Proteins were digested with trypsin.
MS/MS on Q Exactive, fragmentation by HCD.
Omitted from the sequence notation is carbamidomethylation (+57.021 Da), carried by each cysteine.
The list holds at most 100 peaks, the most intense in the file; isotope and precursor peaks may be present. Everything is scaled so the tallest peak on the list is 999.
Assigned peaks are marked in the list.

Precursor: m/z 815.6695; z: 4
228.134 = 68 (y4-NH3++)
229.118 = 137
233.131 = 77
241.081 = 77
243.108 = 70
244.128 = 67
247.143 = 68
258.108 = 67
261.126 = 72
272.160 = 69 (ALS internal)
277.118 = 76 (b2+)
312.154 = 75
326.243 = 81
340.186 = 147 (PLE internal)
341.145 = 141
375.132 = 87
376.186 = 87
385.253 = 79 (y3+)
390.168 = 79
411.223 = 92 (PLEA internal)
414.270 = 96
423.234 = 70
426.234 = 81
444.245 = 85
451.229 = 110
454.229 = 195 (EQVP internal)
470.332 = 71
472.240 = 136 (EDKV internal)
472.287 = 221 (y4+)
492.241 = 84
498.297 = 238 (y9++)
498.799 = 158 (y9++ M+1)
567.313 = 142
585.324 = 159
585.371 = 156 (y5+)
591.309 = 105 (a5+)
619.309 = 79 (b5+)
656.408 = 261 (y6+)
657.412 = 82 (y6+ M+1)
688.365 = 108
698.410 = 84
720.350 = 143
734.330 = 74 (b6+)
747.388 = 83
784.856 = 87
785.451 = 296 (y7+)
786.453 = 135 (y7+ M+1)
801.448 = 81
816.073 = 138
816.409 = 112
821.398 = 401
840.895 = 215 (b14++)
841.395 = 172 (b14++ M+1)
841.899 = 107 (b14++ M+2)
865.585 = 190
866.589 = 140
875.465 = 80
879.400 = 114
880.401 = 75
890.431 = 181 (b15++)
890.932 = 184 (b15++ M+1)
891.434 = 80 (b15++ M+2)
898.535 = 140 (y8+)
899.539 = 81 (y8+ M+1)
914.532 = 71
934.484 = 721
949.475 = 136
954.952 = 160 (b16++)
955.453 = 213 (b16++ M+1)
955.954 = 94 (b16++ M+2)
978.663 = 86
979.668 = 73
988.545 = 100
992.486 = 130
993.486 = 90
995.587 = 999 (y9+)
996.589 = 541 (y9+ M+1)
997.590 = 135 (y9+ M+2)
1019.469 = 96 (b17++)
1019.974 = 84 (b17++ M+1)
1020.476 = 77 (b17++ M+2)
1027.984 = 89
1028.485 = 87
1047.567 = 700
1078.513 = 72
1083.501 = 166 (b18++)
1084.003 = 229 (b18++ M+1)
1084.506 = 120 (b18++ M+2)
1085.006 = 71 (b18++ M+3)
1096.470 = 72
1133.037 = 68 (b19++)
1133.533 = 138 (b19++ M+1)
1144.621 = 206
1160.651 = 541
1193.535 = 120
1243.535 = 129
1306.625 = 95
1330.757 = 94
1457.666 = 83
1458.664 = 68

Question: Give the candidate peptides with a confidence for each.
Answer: FEDKVDLYDDRGNLVEEQVPLEALSPLR
Assignment confidence: secure
Other possibilities: none

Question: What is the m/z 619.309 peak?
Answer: m/z 619.309, ion b5+, the first 5 residues (FEDKV), charge 1+.